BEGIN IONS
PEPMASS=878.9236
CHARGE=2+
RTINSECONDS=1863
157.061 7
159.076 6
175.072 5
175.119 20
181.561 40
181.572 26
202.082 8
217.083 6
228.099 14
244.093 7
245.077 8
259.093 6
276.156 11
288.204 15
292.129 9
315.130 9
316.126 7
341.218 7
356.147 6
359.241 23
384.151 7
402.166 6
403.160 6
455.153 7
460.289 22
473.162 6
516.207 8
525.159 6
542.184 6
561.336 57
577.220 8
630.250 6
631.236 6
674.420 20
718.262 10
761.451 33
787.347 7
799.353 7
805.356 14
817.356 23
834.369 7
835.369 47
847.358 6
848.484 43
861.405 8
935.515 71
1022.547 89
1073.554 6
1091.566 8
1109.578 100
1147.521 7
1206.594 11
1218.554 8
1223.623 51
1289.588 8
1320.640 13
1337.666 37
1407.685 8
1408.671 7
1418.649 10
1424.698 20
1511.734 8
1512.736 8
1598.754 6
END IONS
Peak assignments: 175.12: y1 +R, 288.20: y2 +L, 359.24: y3 +A, 460.29: y4 +T, 561.34: y5 +T, 674.42: y6 +I, 761.45: y7 +S, 848.48: y8 +S, 935.52: y9 +S, 1022.55: y10 +S, 1109.58: y11 +S, 1223.62: y12 +N, 1337.67: y13 +N, 1424.70: y14 +S, 1511.73: y15 +S, 1598.75: y16 +S, 159.08: b2 +AS, 1091.57: y11-H2O, 1206.59: y12-NH3, 1320.64: y13-NH3, 228.10: b3-H2O, 315.13: b4-H2O, 402.17: b5-H2O, 516.21: b6-H2O, 630.25: b7-H2O, 631.24: b7-NH3, 718.26: b8-NH3, 157.06: internal SS-H2O, 175.07: internal SS, 202.08: internal SN, 316.13: internal SNN, 403.16: internal SSNN, 1512.74: y15 isotope
Ranking:
  ASSSSNNSSSSSITTALR [99%]
PTMs: none | Formula: C67H117N23O32 | Monoisotopic mass: 1755.8235 Da | Precursor error: +5.2 ppm | Share of listed intensity explained: 69% | Species: Saccharomyces cerevisiae | Order not fixed by the main ion series: A1-S2

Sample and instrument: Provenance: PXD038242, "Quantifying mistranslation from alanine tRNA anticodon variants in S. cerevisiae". The material is from Saccharomyces cerevisiae. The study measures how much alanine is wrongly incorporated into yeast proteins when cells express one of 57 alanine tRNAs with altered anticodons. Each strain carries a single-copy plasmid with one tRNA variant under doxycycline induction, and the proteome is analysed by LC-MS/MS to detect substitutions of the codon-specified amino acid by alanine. Conditions of this sample: material: cells; medium: medium lacking leucine and uracil. Digestion enzyme: trypsin. Fragmentation was carried out by HCD, with Orbitrap Eclipse as the instrument.